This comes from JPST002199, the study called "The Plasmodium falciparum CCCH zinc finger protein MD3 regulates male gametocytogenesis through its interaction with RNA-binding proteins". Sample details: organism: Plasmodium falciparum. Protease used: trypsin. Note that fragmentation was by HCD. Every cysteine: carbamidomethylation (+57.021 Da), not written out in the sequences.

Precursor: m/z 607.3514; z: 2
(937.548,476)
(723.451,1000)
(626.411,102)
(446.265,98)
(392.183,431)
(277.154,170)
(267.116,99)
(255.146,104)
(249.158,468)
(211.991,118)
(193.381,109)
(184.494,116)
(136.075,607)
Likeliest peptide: YIDVPILQPR
How sure: 90%
Formula: C57H92N14O15
Precursor error: +1.3 ppm
Share of listed intensity explained: 84%
Bond coverage: 3 of 9
Precursor neutral mass: 1212.688 Da
Order taken from the database: Y1-I2, P5-R10
Annotated peaks: 136.075 (imm Y); 249.158 (a2); 255.146 (y2-NH3); 277.154 (b2); 392.183 (b3); 723.451 (y6); 937.548 (y8)